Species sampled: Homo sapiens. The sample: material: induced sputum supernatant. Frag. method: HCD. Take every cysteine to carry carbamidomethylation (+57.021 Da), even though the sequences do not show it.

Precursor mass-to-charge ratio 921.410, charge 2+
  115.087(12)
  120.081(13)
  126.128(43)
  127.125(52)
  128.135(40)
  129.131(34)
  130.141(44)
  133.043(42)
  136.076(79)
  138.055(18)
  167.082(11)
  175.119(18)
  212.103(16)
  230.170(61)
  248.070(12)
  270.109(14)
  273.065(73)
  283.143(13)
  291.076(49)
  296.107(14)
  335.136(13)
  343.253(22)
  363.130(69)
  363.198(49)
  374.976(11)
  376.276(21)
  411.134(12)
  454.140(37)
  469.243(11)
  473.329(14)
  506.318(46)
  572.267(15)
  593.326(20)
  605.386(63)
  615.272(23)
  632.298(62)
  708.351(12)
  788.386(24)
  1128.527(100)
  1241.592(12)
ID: (+43.01)-SCYFIPNEGVPGDSTR, probability 99%
PTMs: carbamylation on the N-terminus
Elemental formula: C78H116N22O28S
Calculated monoisotopic mass: 1840.8050 Da
Matched intensity: 46%
Protein match: Beta-microseminoprotein (MSMB, P08118)
Protein positions: 21-36
Protein's organism: Homo sapiens
Order not shown by the fragments: S1-C2, F4-I5, P6-E8, G9-V10, P11-D13, S14-T15
Ion assignments:
120.081,imm. F
133.043,imm. C(cam)
136.076,imm. Y
175.119,y1
212.103,internal PN
270.109,internal PGD
273.065,b2-H2O
291.076,b2
363.198,y3
454.140,b3
615.272,y6-NH3
632.298,y6
788.386,y8
1128.527,y11